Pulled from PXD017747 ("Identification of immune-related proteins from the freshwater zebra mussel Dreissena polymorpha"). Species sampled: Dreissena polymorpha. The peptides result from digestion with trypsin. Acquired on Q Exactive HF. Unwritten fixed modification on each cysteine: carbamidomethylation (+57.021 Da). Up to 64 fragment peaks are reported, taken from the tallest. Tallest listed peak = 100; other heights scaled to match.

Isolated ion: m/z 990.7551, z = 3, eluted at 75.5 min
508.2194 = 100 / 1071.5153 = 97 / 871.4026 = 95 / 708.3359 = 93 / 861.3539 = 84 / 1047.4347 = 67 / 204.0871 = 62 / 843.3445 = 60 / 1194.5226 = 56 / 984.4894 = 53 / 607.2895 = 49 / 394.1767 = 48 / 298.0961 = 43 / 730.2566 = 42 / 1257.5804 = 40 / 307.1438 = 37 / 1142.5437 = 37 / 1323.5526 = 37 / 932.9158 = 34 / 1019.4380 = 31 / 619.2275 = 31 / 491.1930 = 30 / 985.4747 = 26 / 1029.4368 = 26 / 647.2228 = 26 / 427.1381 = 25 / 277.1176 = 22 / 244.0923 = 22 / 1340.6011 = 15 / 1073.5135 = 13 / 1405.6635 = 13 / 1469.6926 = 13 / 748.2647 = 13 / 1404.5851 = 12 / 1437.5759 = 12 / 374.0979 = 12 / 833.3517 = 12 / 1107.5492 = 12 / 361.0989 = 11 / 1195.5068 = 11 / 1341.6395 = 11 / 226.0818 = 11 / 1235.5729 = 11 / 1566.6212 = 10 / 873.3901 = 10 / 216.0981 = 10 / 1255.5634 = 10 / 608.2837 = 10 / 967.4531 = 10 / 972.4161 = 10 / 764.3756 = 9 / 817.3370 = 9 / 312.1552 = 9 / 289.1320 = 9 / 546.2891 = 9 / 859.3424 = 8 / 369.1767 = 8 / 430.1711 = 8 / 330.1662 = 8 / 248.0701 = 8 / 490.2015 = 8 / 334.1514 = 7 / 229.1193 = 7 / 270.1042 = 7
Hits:
  CHEGYTLWFENEM(+15.99)DASLYTVNSCK (99%)
PTMs: oxidation on M13; Elemental formula: C128H184N32O44S3; Matched intensity: 78%; Observed mass: 2969.243 Da
Ion assignments: 307.14 is y2, 394.18 is y3, 508.22 is y4, 607.29 is y5, 708.34 is y6, 871.40 is y7, 984.49 is y8, 1071.52 is y9, 1142.54 is y10, 1257.58 is y11, 298.10 is b2, 427.14 is b3, 647.22 is b5, 748.26 is b6, 861.35 is b7, 1047.43 is b8, 1194.52 is b9, 1323.55 is b10, 1437.58 is b11, 1566.62 is b12, 289.13 is y2-H2O, 490.20 is y4-H2O, 491.19 is y4-NH3, 967.45 is y8-NH3, 730.26 is b6-H2O, 843.34 is b7-H2O, 1029.44 is b8-H2O, 270.10 is a2, 619.23 is a5, 1019.44 is a8, 216.10 is int EN-CO, 226.08 is int EN-H2O, 244.09 is int EN, 248.07 is int SC, 277.12 is int FE